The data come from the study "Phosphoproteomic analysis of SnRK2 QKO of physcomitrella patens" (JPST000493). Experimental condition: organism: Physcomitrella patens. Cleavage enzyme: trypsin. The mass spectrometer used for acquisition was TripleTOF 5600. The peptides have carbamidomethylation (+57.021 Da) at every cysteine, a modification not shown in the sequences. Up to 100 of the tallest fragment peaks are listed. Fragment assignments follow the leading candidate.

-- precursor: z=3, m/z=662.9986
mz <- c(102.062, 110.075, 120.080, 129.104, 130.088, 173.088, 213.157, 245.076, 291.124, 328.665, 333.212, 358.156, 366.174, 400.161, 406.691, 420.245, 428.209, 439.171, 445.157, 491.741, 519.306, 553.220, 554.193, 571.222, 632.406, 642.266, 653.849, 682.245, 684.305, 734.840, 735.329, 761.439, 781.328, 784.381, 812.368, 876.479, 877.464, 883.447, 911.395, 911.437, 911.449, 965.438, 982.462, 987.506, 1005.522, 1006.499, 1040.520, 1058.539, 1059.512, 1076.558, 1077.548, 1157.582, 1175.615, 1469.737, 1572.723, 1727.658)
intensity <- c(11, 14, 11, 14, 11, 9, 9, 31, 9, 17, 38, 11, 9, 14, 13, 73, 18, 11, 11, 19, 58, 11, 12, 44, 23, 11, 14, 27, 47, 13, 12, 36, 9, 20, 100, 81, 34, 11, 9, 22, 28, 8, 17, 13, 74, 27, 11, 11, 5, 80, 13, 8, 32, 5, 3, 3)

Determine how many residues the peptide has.
18 residues in total.

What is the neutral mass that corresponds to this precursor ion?
1985.974 Da, calculated as (m/z − 1.00728) × 3.

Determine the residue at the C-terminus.
Lysine, i.e. K.

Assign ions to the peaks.
y3 +SVK 333.212; y4 +S 420.245; y5 +V 519.306; y6 +L 632.406; y7 +E 761.439; y8 +D 876.479; y9 +E 1005.522; y10 +A 1076.558; y11 +V 1175.615; b5 571.222; b6 +L 684.305; b7 +Q 812.368; b7^2 406.691; b8 +V 911.437; b9 +A 982.462; b9^2 491.741; b13^2 734.840; b14^2 +V 784.381; y1-17 130.088; y9-18 987.506; y10-18 1058.539; y10-17 1059.512; b3-18 291.124; b4-17 439.171; b5-18 553.220; b5-17 554.193; b9-17 965.438; a8 883.447; internal ED 245.076; internal HFD 400.161; internal AEDE 445.157; F immonium 120.080

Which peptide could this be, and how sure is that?
GNHFDLQVAEDELVSSVK - 0.99

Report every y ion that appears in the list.
y3, y4, y5, y6, y7, y8, y9, y10 and y11.

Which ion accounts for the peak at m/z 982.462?
m/z 982.462 is b9: the first 9 residues (GNHFDLQVA), charge 1+.

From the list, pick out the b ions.
b5, b6, b7, b8, b9, b13 and b14.

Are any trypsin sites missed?
Count: 0.